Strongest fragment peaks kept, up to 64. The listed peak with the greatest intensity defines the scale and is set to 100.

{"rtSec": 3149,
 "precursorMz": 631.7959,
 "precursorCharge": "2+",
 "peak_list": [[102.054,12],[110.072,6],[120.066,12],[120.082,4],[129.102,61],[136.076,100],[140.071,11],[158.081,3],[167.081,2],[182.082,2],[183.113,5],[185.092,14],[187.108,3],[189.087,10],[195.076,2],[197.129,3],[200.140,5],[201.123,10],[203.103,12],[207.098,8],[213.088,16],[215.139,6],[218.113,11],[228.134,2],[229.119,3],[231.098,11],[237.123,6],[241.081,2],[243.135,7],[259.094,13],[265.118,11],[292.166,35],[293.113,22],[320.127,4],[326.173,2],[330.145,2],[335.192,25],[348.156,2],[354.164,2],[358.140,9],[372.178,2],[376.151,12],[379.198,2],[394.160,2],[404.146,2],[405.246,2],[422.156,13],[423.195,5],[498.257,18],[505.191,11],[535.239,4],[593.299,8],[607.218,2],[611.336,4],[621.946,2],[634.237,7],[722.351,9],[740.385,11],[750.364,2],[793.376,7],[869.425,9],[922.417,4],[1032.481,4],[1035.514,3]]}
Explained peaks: [(120.066, "y1"), (207.098, "y2"), (335.192, "y3"), (498.257, "y4"), (611.336, "y5"), (740.385, "y6"), (869.425, "y7"), (1032.481, "y8"), (231.098, "b2"), (394.160, "b3"), (189.087, "y2-H2O"), (213.088, "b2-H2O"), (376.151, "b3-H2O"), (505.191, "b4-H2O"), (634.237, "b5-H2O"), (102.054, "a1"), (203.103, "a2"), (215.139, "int EI-CO"), (237.123, "int TY-CO"), (241.081, "int EE-H2O"), (243.135, "int EI"), (259.094, "int EE"), (265.118, "int TY"), (292.166, "int YK"), (293.113, "int YE"), (354.164, "int EEI-H2O"), (372.178, "int EEI"), (379.198, "int YKS"), (404.146, "int YEE-H2O"), (422.156, "int YEE"), (535.239, "int YEEI"), (136.076, "Y immonium")]
Call: ETYEEIYKST (prob. 99%)
Modified residues: none; Precursor error: +4.6 ppm; Intensity explained: 66%; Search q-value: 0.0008; Measured neutral mass: 1261.577 Da

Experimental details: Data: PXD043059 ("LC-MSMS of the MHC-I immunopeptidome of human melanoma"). The sample is from Homo sapiens. Conditions of this sample: extract: MHC class I immunoprecipitated peptides. A protease was not used on the sample before the peptides were measured. Instrument used: orbitrap.